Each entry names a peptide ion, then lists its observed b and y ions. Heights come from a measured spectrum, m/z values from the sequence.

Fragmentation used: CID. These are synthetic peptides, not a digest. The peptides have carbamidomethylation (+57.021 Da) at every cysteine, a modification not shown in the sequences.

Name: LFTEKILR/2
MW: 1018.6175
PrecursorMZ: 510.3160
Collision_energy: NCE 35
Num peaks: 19
175.119 7 y1
261.160 16 b2
265.195 2 y4^2+
288.203 9 y2
310.176 1 b5^2+
329.716 1 y5^2+
362.207 8 b3
380.240 85 y6^2+
401.287 21 y3
423.260 1 b7^2+
453.774 51 y7^2+
491.250 4 b4
529.382 30 y4
619.345 3 b5
658.425 23 y5
732.429 5 b6
759.472 100 y6
845.513 8 b7
906.541 4 y7

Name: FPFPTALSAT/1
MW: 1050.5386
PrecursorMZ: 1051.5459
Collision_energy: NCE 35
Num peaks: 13
391.219 1 y4
392.197 22 b3
462.256 2 y5
489.250 2 b4
563.304 1 y6
590.297 13 b5
660.356 94 y7
661.334 39 b6
774.419 100 b7
807.425 36 y8
861.451 23 b8
904.477 34 y9
932.488 98 b9

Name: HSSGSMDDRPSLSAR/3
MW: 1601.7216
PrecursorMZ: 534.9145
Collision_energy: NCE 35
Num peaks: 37
167.098 1 y3^2+
175.119 2 y1
185.079 1 b4^2+
225.098 7 b2
246.156 1 y2
267.156 1 y5^2+
294.116 1 b6^2+
312.130 1 b3
315.682 1 y6^2+
333.188 1 y3
351.629 1 b7^2+
369.152 1 b4
393.733 22 y7^2+
409.143 1 b8^2+
446.272 1 y4
451.246 100 y8^2+
456.184 4 b5
487.193 3 b9^2+
508.760 2 y9^2+
574.280 1 y10^2+
579.236 1 b11^2+
587.224 1 b6
617.796 1 y11^2+
630.357 6 y6
635.778 1 b12^2+
646.307 7 y12^2+
679.294 2 b13^2+
689.823 45 y13^2+
702.251 26 b7
714.812 1 b14^2+
733.339 50 y14^2+
786.458 1 y7
817.278 2 b8
901.485 1 y8
973.379 1 b9
1157.464 1 b11
1291.606 1 y12